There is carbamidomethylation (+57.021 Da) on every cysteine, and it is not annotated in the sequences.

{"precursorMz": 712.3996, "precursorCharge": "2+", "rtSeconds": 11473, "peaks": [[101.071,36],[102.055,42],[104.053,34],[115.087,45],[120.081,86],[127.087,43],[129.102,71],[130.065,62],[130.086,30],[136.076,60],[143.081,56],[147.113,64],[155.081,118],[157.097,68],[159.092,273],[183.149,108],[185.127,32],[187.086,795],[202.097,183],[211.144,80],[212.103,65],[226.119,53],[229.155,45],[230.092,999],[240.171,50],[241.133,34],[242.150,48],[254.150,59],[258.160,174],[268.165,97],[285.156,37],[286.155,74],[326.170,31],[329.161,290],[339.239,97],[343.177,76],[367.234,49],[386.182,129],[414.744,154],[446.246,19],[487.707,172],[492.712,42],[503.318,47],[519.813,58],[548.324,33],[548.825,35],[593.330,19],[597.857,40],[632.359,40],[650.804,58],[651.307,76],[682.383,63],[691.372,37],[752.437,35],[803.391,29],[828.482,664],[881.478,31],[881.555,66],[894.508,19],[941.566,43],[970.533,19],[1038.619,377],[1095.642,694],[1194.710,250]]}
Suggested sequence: (carb)-WVGPLPVEATLAK
Match confidence: secure
Other contenders: none in contention
Formula: C67H106N16O18
Precursor error: -1.7 ppm
Source protein: Peptidylprolyl isomerase domain and WD repeat-containing protein 1 (PPWD1, Q96BP3)
Fragment annotation:
immonium E 102.055
internal GP-CO 127.087
y1-H2O 129.102
y1-NH3 130.086
y1 147.113
internal GP 155.081
internal VG 157.097
immonium W 159.092
internal PL-CO 183.149
internal LA 185.127
a1 202.097
internal PL 211.144
b1 230.092
internal VGP 254.150
internal GPL 268.165
internal PVE 326.170
b2 329.161
internal VGPL 367.234
b3 386.182
y8^2 414.744
y5 503.318
y10^2 519.813
y11^2 548.324
y11^2 iso1 548.825
y12^2 597.857
y6 632.359
y8 828.482
y9 941.566
y10 1038.619
y11 1095.642
y12 1194.710

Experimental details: The sample material stems from Homo sapiens. Sample conditions: material: cells; strain: 143B.TK- and its rho0 derivative (mixed); method: SILAC labelling, Q Exactive; silac mix: rho0 cells versus parental 143B.TK- cells. Enzyme used for proteolysis: trypsin. Fragmented by HCD.